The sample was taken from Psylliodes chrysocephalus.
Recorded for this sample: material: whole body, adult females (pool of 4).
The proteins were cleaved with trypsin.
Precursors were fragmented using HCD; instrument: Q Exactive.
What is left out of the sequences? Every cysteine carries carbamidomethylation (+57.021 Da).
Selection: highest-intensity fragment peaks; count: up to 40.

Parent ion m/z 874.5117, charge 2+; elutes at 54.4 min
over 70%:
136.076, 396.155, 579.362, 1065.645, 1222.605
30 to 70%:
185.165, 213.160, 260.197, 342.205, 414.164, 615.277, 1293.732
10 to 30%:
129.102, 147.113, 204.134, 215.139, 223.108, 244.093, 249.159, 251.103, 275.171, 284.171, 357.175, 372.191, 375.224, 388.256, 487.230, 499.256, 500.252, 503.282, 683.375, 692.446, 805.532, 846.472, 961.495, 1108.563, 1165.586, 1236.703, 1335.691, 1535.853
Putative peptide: IVELGGNPYLLPVVHK - almost certain
PTMs: none
Monoisotopic mass: 1747.0032 Da
Error: +3.2 ppm
Protein's organism: Psylliodes chrysocephalus
Observed mass: 1747.009 Da
Marked peaks: 147.113 (y(1) +K); 284.171 (y(2) +H); 579.362 (y(5) +PVV); 692.446 (y(6) +L); 805.532 (y(7) +L); 1065.645 (y(9) +PY); 1236.703 (y(11) +GN); 1293.732 (y(12) +G); 1535.853 (y(14) +EL); 213.160 (b(2) +IV); 342.205 (b(3) +E); 683.375 (b(7)); 129.102 (y(1)-18); 185.165 (a(2)); 357.175 (ELGG internal); 136.076 (imm. Y)